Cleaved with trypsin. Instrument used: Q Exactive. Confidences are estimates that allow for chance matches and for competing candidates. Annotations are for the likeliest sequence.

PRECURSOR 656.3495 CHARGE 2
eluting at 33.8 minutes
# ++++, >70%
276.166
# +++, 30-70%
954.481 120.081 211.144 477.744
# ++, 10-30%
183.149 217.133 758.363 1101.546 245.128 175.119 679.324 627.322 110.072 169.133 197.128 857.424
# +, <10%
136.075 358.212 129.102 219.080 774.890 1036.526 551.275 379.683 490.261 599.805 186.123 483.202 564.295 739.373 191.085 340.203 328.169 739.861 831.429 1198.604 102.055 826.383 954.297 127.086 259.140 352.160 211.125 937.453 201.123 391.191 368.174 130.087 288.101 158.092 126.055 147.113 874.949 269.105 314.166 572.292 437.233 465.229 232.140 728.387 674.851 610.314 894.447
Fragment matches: 110.072 (imm H), 120.081 (imm F), 158.092 (y1-NH3), 169.133 (internal PV-CO), 175.119 (y1), 183.149 (a2), 197.128 (internal PV), 211.144 (b2), 217.133 (internal PF-CO), 245.128 (internal PF), 259.140 (y2-NH3), 269.105 (internal MH), 276.166 (y2), 314.166 (y5^2), 328.169 (internal PVM), 340.203 (b3-H2O), 352.160 (internal HVD), 358.212 (b3), 368.174 (internal VMH), 379.683 (y6^2), 391.191 (y3), 465.229 (internal PVMH), 477.744 (y8^2), 483.202 (internal MHVD), 490.261 (y4), 551.275 (y9^2), 564.295 (internal PVMHV), 572.292 (internal PFPVM), 599.805 (y10^2), 627.322 (y5), 679.324 (internal PVMHVD), 758.363 (y6), 857.424 (y7), 937.453 (y8-NH3), 954.481 (y8), 1036.526 (b9), 1101.546 (y9), 1198.604 (y10)
Matches:
1. LPFPVMHVDTR 0.99
Precursor error: +3.0 ppm; Backbone bonds with an ion: 10 of 10; Residues whose order the peaks leave open: none